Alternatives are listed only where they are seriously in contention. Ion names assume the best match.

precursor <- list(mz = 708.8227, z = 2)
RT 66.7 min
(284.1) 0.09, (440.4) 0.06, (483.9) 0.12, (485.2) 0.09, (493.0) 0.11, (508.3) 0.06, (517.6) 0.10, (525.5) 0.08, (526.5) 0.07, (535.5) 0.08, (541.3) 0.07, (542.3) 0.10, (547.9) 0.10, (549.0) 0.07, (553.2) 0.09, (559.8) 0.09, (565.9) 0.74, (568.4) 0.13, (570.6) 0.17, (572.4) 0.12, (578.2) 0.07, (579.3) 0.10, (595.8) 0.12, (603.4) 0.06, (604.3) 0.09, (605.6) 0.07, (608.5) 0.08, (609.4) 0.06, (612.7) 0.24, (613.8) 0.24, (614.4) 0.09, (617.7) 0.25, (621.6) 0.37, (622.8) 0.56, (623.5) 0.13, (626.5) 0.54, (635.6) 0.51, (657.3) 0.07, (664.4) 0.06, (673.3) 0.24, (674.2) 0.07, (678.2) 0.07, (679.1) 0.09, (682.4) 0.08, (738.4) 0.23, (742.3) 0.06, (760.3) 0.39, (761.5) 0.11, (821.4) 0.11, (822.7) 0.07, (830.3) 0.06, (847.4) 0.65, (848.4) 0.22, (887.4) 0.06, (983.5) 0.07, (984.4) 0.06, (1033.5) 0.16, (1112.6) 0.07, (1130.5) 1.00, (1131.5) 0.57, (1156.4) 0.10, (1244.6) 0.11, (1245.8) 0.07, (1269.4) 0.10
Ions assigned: 485.2 y(4) | 508.3 y(9)-H2O 2+ | 542.3 a(5) | 553.2 b(5)-NH3 | 565.9 y(10) 2+ | 572.4 y(5) | 622.8 y(11) 2+ | 635.6 b(12) 2+ | 657.3 b(6) | 664.4 y(12)-H2O 2+ | 673.3 y(6) | 674.2 y(6) M+1 | 742.3 y(7)-H2O | 760.3 y(7) | 847.4 y(8) | 848.4 y(8) M+1 | 1033.5 y(9) | 1112.6 y(10)-H2O | 1130.5 y(10) | 1131.5 y(10) M+1 | 1156.4 b(11) | 1244.6 y(11) | 1245.8 y(11) M+1
Match: ATNPWSSTSHSLE
Match probability: 0.99
Error: -0.6 ppm; Explained intensity: 55%; Bonds covered: 10 of 12; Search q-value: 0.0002; Observed mass: 1415.631 Da; Stretches of unproven order: A1-T2, H10-S11

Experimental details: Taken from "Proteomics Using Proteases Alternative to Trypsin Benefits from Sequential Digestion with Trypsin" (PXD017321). Sample source (organism): Schizosaccharomyces pombe OY26. Measured on LTQ Orbitrap Elite (CID). Fragment m/z values are accurate only to about 0.5.